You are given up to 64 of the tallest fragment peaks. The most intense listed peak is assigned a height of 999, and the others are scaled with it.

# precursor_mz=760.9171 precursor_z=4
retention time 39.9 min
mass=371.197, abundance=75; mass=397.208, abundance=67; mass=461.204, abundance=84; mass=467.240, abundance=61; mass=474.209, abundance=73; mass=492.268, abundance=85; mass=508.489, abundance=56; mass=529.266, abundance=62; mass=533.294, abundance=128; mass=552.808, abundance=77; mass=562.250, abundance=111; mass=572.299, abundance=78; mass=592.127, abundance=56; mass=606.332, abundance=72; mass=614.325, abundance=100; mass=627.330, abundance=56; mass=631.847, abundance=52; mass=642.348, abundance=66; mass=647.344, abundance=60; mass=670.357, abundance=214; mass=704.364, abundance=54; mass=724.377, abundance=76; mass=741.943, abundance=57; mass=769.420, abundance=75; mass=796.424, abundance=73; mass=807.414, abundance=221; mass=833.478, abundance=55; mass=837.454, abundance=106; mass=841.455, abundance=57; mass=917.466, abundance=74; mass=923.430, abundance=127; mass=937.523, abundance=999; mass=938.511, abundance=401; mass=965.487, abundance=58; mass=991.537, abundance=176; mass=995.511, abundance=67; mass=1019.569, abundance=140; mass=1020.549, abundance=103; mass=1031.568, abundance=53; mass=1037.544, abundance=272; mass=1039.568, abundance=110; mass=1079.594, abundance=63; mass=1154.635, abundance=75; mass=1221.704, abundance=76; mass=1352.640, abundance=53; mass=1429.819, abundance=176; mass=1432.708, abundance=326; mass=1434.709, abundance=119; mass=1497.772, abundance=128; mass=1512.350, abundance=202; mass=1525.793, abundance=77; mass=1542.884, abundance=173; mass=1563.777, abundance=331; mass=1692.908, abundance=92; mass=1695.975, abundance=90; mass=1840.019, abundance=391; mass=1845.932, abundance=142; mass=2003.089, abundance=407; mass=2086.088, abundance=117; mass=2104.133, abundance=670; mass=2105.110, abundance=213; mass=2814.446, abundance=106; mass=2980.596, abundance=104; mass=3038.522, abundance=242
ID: LLSHC[Carbamidomethyl]LLVTLAAHLP[Oxidation]AEFTPAVHASLDK - 0.35
Fragment assignments: y5 at 533.294; y6 at 670.357; y7 at 769.420; y9 at 937.523; y20 at 2105.110; y26 at 2814.446; b6 at 724.377; b7 at 837.454; b11 at 1221.704; b13 at 1429.819; b14 at 1542.884; b18 at 2003.089; b19 at 2104.133; y10-H2O at 1020.549; b9-H2O at 1019.569; b19-H2O at 2086.088; int(P[Oxidation]AEF) at 461.204; int(P[Oxidation]AEFT) at 562.250

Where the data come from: Species sampled: Homo sapiens. The digestion used trypsin. For these measurements the instrument was maXis.